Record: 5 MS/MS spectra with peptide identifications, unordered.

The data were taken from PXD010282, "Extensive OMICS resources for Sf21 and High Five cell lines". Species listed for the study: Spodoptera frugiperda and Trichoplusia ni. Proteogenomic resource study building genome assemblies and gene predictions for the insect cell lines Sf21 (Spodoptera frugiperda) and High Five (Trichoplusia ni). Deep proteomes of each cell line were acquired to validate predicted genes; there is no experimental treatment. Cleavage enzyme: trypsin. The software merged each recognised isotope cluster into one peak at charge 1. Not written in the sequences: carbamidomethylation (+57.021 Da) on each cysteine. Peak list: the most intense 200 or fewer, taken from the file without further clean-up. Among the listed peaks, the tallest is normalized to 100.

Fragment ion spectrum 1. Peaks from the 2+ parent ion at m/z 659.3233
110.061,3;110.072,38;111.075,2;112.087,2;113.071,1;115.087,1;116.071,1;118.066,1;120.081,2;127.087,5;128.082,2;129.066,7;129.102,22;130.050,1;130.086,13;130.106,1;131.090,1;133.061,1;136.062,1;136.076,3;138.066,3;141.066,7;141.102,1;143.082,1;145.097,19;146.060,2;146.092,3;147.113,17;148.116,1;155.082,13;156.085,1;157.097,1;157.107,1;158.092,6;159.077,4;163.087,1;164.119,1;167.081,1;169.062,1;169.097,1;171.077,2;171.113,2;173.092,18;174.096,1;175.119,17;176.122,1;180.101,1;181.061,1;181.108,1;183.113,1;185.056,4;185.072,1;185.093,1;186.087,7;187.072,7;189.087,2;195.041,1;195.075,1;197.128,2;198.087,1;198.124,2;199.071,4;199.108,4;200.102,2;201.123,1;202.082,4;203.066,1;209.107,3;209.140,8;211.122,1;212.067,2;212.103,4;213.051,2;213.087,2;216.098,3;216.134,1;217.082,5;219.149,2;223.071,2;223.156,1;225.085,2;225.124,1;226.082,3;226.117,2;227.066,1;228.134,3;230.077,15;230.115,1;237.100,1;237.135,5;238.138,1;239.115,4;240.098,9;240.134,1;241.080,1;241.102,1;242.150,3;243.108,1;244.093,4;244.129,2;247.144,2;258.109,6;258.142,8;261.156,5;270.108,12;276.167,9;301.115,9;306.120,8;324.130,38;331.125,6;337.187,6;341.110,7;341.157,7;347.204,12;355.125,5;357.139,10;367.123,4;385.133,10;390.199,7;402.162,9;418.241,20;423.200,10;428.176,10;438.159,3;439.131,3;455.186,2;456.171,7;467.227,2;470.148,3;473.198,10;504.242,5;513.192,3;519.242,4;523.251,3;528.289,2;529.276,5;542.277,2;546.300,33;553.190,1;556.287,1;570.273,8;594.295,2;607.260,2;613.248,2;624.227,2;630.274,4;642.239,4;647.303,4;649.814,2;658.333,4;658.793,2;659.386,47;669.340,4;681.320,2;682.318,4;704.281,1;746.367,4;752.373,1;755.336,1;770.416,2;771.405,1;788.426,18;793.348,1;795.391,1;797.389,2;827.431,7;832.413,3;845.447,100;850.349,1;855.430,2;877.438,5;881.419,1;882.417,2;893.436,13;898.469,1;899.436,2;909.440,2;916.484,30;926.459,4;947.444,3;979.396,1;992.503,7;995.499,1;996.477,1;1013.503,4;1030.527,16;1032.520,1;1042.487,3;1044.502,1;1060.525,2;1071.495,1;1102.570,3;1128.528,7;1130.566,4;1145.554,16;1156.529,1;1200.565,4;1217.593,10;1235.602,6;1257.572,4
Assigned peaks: y1 +R (175.119); y2 +T (276.167); y3 +A (347.204); y4 +A (418.241); y5 +Q (546.300); y7 +EI (788.426); y8 +G (845.447); y9 +A (916.484); y10 +N (1030.527); y11 +N(+0.98) (1145.554); b2 +AT (173.092); b4 +N(+0.98)N (402.162); b5 +A (473.198); b11 (1042.487); y1-18 (157.107); y1-17 (158.092); y5-18 (528.289); y5-17 (529.276); y7-18 (770.416); y7-17 (771.405); y8-18 (827.431); y9-18 (898.469); y10-17 (1013.503); y11-17 (1128.528); b2-18 (155.082); b3-18 (270.108); b4-17 (385.133); b5-18 (455.186); b5-17 (456.171); b6-17 (513.192); b7-17 (642.239); a2 (145.097); AA-28 internal (115.087); AG internal (129.066); AA internal (143.082); GE-28 internal (159.077); GE-18 internal (169.062); NA internal (186.087); GE internal (187.072); TN(+0.98)-28 internal (189.087); TN(+0.98)-18 internal (199.071); QA internal (200.102); N(+0.98)N-28 internal (202.082); TN(+0.98) internal (217.082); AAT-18 internal (226.117); N(+0.98)N internal (230.077); AGE-18 internal (240.098); IQ internal (242.150); NAG internal (243.108); AAT internal (244.129); AGE internal (258.109); N(+0.98)NA internal (301.115); TN(+0.98)N internal (331.125); Imm-R-17 (112.087); b2-18 isotope (156.085); b2 isotope (174.096); y1 isotope (176.122); AGE-18 internal isotope (241.102)
ID: ATN(+0.98)NAGEIQAATR
Confidence: 0.99
PTMs: deamidation on N3; Calculated mass: 1316.6321 Da; Explained intensity: 48%; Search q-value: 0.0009; Observed mass: 1316.632 Da

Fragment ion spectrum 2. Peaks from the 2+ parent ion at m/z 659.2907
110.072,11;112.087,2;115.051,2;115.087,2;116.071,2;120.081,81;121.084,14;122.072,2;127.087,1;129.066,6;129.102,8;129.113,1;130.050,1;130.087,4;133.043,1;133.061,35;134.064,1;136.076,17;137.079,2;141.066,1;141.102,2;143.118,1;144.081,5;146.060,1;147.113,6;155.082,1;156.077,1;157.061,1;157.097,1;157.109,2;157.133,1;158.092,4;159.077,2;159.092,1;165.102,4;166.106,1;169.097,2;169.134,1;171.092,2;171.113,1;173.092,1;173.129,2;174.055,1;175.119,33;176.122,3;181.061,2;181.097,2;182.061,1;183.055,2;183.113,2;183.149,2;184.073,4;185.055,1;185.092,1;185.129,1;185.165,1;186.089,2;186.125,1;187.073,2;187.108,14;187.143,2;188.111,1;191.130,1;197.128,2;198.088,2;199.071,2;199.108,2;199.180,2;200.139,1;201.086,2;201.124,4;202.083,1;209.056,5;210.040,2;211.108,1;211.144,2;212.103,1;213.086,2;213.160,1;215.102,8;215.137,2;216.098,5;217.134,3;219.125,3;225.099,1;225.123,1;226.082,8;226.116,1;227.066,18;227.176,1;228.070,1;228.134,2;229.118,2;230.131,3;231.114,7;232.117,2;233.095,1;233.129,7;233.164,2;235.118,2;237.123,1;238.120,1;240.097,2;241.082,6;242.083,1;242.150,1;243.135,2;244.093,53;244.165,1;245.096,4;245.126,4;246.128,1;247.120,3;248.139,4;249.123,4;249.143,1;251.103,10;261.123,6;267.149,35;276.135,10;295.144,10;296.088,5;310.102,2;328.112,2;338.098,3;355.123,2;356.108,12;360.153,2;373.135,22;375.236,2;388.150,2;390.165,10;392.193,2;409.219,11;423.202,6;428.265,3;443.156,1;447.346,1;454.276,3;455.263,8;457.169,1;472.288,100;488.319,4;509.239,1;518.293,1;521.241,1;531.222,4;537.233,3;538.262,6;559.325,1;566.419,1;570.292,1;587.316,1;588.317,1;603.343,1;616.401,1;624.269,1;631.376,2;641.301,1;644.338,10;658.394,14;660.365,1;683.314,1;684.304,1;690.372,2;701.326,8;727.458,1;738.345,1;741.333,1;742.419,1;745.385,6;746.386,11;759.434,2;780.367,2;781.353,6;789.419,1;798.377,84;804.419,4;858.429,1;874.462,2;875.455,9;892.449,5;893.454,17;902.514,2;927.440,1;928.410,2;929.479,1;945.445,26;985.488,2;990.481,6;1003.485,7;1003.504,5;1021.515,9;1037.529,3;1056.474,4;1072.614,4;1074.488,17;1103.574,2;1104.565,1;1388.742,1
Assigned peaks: y1 +R (175.119); y3 +FS (409.219); y4 +E (538.262); y5 +Y (701.326); y6 +P (798.377); y7 +F (945.445); y8 +E (1074.488); b2 +DQ (244.093); b3 +E (373.135); y1-18 (157.109); y1-17 (158.092); y2-17 (245.126); y3-17 (392.193); y5-18 (683.314); y5-17 (684.304); y6-18 (780.367); y6-17 (781.353); y7-18 (927.440); y8-18 (1056.474); b2-18 (226.082); b2-17 (227.066); b3-18 (355.123); b3-17 (356.108); a2 (216.098); PY-28 internal (233.129); PY internal (261.123); PYE internal (390.165); EFPY internal (537.233); PYEFS internal (624.269); Imm-R-17 (112.087); Imm-F (120.081); Imm-R (129.113); Imm-Y (136.076); Imm-F isotope (121.084); Imm-Y isotope (137.079); y1 isotope (176.122); b2-17 isotope (228.070); b2 isotope (245.096); y2-17 isotope (246.128)
ID: DQEFPYEFSR
Confidence: 0.99
PTMs: none; Calculated mass: 1316.5673 Da; Explained intensity: 44%; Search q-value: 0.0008; Observed mass: 1316.567 Da

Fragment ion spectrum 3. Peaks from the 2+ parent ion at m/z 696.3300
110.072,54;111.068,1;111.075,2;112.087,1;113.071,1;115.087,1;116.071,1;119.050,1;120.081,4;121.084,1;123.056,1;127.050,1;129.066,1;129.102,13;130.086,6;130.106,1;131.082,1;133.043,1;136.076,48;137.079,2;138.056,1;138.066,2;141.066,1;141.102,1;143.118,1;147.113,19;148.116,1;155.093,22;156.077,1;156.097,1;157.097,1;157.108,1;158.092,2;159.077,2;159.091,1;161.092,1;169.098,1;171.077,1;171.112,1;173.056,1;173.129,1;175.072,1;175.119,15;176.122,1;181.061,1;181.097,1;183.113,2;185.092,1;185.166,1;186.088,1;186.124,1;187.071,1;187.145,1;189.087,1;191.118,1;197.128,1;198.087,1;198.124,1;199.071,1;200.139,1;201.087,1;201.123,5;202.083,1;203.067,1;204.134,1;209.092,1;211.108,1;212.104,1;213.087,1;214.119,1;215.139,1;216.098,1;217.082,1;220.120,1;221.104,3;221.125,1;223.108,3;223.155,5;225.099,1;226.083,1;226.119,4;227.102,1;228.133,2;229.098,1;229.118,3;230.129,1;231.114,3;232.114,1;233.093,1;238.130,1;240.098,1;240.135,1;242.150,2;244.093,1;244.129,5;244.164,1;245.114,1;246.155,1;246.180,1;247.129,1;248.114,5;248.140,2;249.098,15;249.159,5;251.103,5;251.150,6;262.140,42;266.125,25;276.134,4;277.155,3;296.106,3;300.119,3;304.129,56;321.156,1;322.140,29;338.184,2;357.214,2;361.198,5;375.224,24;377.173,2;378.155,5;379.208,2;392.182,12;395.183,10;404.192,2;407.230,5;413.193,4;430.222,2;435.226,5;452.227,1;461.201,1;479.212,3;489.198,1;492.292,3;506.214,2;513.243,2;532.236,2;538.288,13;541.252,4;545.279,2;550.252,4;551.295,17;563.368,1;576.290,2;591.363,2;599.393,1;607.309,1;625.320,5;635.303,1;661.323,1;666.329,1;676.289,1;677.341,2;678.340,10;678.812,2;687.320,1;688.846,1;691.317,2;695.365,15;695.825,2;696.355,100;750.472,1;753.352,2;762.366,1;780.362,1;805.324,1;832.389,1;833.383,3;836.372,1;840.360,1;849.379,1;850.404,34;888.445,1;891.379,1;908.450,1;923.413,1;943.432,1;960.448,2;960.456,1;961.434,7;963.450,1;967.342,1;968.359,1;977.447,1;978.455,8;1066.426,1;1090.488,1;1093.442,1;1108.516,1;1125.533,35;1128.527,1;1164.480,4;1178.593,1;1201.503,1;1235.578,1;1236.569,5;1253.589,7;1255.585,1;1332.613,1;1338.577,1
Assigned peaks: y1 +R (175.119); y2 +Y (338.184); y3 +N (452.227); y4 +V (551.295); y6 +SD (753.352); y7 +P (850.404); y8 +Q (978.455); y9 +F (1125.533); y10 +Q (1253.589); b2 +HQ (266.125); b3 +F (413.193); b4 +Q (541.252); b7 +PSD (840.360); y1-18 (157.108); y1-17 (158.092); y2-17 (321.156); y7-18 (832.389); y7-17 (833.383); y8-18 (960.448); y8-17 (961.434); y9-17 (1108.516); y10-18 (1235.578); y10-17 (1236.569); b2-18 (248.114); b2-17 (249.098); b3-18 (395.183); a2 (238.130); p-17^2 (687.320); p^2 (695.825); PS-28 internal (157.097); SD-28 internal (175.072); PS internal (185.092); VN-28 internal (186.124); QP-28 internal (198.124); SD internal (203.067); VN internal (214.119); QP internal (226.119); QF-28 internal (248.140); QF internal (276.134); PSD internal (300.119); QFQ internal (404.192); PSDVNY internal (676.289); Imm-H (110.072); Imm-R-17 (112.087); Imm-F (120.081); Imm-Y (136.076); Imm-H isotope (111.075); Imm-F isotope (121.084); Imm-Y isotope (137.079); y1 isotope (176.122)
ID: HQFQPSDVNYR via the M+1 peak
Confidence: 0.99
PTMs: none; Calculated mass: 1389.6426 Da; Explained intensity: 39%; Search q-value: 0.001; Observed mass: 1390.645 Da (M+1 peak)

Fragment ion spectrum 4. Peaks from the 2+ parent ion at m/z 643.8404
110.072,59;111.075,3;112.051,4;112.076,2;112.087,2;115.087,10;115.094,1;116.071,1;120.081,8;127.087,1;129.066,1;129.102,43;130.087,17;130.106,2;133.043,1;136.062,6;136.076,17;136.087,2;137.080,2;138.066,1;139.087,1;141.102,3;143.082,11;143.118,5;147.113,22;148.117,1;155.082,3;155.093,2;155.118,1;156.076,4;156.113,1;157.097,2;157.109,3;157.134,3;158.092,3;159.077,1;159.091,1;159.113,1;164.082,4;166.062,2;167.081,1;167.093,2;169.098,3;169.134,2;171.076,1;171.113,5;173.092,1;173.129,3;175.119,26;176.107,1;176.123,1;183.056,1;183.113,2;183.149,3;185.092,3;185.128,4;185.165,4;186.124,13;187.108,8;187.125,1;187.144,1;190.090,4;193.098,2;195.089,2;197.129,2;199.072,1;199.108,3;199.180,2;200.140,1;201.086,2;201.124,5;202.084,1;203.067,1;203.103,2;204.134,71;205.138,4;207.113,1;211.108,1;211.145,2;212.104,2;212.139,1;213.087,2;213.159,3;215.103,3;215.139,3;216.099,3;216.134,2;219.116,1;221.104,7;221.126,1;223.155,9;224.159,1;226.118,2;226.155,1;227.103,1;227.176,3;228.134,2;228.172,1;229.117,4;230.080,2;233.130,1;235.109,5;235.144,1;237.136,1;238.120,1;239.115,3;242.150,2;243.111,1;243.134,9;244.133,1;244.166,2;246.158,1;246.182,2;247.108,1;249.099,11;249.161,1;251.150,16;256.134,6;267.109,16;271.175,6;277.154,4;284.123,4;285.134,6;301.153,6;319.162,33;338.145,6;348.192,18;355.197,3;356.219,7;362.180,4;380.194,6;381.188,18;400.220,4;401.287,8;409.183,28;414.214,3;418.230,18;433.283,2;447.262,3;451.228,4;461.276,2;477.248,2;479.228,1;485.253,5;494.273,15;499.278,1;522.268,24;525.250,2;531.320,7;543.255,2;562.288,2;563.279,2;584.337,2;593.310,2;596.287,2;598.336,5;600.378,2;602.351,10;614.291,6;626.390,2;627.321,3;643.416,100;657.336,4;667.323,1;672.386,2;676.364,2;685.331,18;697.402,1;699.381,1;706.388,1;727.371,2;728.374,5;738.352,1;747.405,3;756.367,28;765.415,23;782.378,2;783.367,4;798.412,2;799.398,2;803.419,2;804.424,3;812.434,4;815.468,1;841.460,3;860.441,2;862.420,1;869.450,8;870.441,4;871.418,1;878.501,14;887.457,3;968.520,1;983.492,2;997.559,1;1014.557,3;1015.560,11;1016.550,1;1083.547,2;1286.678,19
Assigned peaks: y1 +K (147.113); y2 +G (204.134); y3 +D (319.162); y4 +V (418.230); y5 +I (531.320); y6 +A (602.351); y7 +Y (765.415); y8 +L (878.501); y9 +H (1015.560); b2 +AA (143.082); b4 +EH (409.183); b5 +L (522.268); b6 +Y (685.331); b7 +A (756.367); b8 +I (869.450); b9 +V (968.520); b10 +D (1083.547); y1-18 (129.102); y1-17 (130.087); y2-18 (186.124); y2-17 (187.108); y3-18 (301.153); y4-18 (400.220); y6-18 (584.337); y7-18 (747.405); y9-18^2 (499.278); b6-18 (667.323); b7-18 (738.352); a2 (115.087); a3 (244.133); a4 (381.188); a5 (494.273); a6 (657.336); a7 (728.374); a8 (841.460); p (1286.678); AI-28 internal (157.134); AE-28 internal (173.092); AI internal (185.128); IV-28 internal (185.165); AE internal (201.086); YA-28 internal (207.113); IV internal (213.159); VD internal (215.103); HL-28 internal (223.155); YA internal (235.109); EH-28 internal (239.115); EH-18 internal (249.099); LY-28 internal (249.161); HL internal (251.150); EH internal (267.109); LY internal (277.154); AEH internal (338.145); LYA internal (348.192); EHL-18 internal (362.180); EHL internal (380.194); HLY internal (414.214); YAIV internal (447.262); AEHL internal (451.228); LYAI internal (461.276); HLYA internal (485.253); EHLY internal (543.255); Imm-H (110.072); Imm-Y (136.076); Imm-H isotope (111.075); y1-18 isotope (130.106); Imm-Y isotope (137.080); y1 isotope (148.117); y2-18 isotope (187.125); y2 isotope (205.138); HL-28 internal isotope (224.159)
ID: AAEHLYAIVDGK
Confidence: 0.99
PTMs: none; Calculated mass: 1285.6667 Da; Explained intensity: 63%; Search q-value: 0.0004; Observed mass: 1285.666 Da

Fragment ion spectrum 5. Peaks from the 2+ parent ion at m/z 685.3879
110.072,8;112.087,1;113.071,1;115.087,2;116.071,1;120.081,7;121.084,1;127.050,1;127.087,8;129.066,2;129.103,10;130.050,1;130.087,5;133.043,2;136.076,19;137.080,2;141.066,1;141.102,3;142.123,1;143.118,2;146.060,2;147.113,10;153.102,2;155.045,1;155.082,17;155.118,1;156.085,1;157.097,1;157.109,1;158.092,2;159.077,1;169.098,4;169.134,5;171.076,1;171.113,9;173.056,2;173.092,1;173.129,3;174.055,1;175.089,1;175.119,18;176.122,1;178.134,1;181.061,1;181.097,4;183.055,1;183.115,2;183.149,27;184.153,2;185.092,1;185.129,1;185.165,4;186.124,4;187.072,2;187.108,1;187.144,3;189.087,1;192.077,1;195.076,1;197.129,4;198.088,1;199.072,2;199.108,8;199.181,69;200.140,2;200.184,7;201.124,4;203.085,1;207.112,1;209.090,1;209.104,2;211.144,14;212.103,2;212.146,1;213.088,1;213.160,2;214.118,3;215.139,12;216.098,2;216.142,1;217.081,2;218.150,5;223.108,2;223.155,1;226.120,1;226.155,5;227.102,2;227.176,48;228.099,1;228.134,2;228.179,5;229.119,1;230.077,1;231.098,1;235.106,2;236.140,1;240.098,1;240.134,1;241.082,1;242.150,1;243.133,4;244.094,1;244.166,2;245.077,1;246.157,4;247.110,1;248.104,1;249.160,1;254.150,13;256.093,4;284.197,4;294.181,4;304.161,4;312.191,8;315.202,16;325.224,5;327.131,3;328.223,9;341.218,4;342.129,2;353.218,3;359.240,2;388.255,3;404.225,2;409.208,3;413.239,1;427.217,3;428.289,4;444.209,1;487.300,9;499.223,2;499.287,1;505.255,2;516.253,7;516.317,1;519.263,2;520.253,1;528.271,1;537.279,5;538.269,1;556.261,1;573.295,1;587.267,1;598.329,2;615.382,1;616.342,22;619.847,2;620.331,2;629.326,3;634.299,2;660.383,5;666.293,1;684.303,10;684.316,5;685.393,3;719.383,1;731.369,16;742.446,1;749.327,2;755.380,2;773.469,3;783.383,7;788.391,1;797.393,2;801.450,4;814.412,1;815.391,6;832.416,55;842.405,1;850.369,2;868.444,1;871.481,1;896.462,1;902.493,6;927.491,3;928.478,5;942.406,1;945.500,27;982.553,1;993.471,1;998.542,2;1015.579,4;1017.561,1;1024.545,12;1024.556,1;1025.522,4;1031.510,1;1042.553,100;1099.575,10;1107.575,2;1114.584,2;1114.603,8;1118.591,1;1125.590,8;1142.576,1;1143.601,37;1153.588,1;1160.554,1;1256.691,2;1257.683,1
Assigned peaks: y1 +R (175.119); y2 +A (246.157); y3 +L (359.240); y4 +Q (487.300); y5 +E (616.342); y6 +D (731.369); y7 +T (832.416); y8 +L (945.500); y9 +P (1042.553); y10 +T (1143.601); y11 +I (1256.691); b2 +II (227.176); b3 +T (328.223); y1-18 (157.109); y1-17 (158.092); y5-18 (598.329); y7-18 (814.412); y7-17 (815.391); y8-18 (927.491); y8-17 (928.478); y9-18 (1024.545); y9-17 (1025.522); y10-18 (1125.590); y11-18^2 (619.847); y11-17^2 (620.331); a2 (199.181); p^2 (685.393); TP-28 internal (171.113); TP-18 internal (181.097); PL-28 internal (183.149); LA internal (185.129); IT-28 internal (187.144); TD-28 internal (189.087); IT-18 internal (197.129); TD-18 internal (199.072); TP internal (199.108); PL internal (211.144); IT internal (215.139); TD internal (217.081); QL internal (242.150); DE internal (245.077); ITP-18 internal (294.181); ITP internal (312.191); TPLT internal (413.239); PLTD internal (427.217); PLTDE internal (556.261); PLTDEQ internal (684.316); Imm-R-17 (112.087); y1 isotope (176.122); PL-28 internal isotope (184.153); a2 isotope (200.184); PL internal isotope (212.146); IT internal isotope (216.142); b2 isotope (228.179)
ID: IITPLTDEQLAR
Confidence: 0.99
PTMs: none; Calculated mass: 1368.7613 Da; Explained intensity: 59%; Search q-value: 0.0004; Observed mass: 1368.761 Da